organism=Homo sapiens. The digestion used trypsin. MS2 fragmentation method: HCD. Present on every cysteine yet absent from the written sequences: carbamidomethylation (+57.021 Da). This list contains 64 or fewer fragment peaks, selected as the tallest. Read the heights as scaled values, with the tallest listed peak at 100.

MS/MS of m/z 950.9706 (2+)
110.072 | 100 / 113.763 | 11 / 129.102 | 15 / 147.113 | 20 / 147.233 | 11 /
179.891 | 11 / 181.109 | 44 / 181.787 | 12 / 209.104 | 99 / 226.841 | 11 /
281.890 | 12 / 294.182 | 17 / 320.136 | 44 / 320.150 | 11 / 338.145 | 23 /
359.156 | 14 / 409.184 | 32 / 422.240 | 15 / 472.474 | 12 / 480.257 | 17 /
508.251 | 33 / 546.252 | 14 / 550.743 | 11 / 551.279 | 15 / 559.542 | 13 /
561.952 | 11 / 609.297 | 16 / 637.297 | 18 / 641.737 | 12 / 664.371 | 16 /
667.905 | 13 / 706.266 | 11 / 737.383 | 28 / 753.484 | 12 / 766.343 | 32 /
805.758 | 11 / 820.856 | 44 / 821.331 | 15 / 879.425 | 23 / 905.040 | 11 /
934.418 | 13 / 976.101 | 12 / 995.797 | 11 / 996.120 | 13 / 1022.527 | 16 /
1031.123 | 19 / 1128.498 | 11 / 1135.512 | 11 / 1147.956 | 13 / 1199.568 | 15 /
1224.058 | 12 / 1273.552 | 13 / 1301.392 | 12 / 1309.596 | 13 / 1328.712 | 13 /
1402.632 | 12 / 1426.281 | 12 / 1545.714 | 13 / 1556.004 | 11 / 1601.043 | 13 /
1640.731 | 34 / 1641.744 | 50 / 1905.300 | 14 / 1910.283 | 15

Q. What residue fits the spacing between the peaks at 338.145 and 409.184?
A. Subtraction gives 71.039, which matches the residue mass of alanine (A) (71.037).

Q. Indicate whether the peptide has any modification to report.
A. Yes. On the peptide: deamidation on Q3.

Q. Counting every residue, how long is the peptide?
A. 16 residues.

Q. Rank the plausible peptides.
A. HAQ[Deamidated]AVEELTEQLEQFK (confidence 99%)

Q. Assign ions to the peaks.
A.
ion	m/z
imm. H	110.072
b2	209.104
b3-H2O	320.136
a2	181.109
b5	508.251
b4	409.184
b7	766.343
b3	338.145
b8	879.425
y1	147.113
b6	637.297
a5	480.257
y2	294.182
y5	664.371
y8	1022.527
a6	609.297
y3	422.240
y1-H2O	129.102
y4	551.279
b10-H2O++	546.252
int TEQ	359.156

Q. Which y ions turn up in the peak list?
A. y1, y2, y3, y4, y5 and y8.